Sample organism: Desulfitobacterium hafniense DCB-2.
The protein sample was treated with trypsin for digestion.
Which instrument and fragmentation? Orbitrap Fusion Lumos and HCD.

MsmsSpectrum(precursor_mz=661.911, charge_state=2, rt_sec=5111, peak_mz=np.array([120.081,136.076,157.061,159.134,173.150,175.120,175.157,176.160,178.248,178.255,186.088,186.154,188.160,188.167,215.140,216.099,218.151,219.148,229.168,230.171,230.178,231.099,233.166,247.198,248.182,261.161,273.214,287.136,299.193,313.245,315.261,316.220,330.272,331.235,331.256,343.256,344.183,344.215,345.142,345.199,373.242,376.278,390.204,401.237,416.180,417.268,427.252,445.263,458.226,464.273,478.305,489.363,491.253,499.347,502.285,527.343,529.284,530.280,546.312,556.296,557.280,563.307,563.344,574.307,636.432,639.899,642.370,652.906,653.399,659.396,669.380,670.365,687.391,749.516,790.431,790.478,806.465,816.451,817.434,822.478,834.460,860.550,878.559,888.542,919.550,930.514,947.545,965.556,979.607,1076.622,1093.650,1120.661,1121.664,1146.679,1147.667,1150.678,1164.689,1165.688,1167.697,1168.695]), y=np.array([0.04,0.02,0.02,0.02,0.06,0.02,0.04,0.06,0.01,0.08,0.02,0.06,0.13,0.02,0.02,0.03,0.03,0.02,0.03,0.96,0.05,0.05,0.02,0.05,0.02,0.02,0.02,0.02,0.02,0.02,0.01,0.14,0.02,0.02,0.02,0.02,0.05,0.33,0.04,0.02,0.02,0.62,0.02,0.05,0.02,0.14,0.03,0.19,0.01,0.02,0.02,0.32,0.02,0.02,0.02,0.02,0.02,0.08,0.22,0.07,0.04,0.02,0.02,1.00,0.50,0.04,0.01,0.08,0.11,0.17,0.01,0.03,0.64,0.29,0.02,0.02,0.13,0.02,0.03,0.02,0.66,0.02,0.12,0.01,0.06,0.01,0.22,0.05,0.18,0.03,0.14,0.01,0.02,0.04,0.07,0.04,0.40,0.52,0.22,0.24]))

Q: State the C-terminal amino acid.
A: Residue: lysine (K).

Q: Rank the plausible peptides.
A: [+229.1629]-NTEIFIK[+229.1629]
ID confidence: near certain

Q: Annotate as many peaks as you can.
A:
120.081 imm. F
230.171 tag ion
231.099 int TE
233.166 int IF-CO
261.161 int IF
316.220 a1+
344.183 int TEI
344.215 b1+
376.278 y1+
390.204 int EIF
417.268 a2+
427.252 b2-H2O+
445.263 b2+
489.363 y2+
491.253 int TEIF
546.312 a3+
556.296 b3-H2O+
557.280 b3-NH3+
574.307 b3+
636.432 y3+
652.906 precursor-H2O++
653.399 precursor-NH3++
659.396 a4+
669.380 b4-H2O+
670.365 b4-NH3+
687.391 b4+
749.516 y4+
806.465 a5+
816.451 b5-H2O+
817.434 b5-NH3+
834.460 b5+
860.550 y5-H2O+
878.559 y5+
919.550 a6+
930.514 b6-NH3+
947.545 b6+
979.607 y6+

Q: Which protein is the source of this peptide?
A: Radical SAM domain protein (Dhaf_4175, B8FTU1), residues 181 to 187.

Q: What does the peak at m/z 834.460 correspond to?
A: The identity of the m/z 834.460 peak is b5+: the first 5 residues (NTEIF), charge 1+.

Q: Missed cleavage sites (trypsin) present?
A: No.

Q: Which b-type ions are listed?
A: b1, b2, b3, b4, b5 and b6.